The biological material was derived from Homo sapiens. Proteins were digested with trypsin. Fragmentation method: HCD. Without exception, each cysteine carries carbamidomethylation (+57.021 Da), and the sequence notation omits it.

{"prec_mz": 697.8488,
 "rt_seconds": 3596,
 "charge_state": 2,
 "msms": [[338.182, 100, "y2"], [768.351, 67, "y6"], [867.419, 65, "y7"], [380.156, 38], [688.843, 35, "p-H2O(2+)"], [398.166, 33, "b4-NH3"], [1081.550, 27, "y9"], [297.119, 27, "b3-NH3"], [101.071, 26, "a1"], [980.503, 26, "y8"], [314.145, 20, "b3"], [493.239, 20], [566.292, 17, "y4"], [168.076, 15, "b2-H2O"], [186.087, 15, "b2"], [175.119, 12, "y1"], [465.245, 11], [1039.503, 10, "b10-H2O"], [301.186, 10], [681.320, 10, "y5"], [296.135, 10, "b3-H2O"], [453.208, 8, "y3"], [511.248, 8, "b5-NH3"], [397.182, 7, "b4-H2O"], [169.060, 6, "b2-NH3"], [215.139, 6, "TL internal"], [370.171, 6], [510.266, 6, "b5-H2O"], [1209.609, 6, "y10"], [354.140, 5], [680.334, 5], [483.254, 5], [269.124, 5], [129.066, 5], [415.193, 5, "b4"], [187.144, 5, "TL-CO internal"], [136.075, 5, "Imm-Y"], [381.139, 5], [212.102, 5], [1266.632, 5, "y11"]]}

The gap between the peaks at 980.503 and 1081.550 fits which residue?
Observed difference: 101.047. Matching residue: threonine (T). Residue mass: 101.048.

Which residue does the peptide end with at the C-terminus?
Arginine [R].

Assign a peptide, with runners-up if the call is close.
  QGQTLVSDIDYR (99%)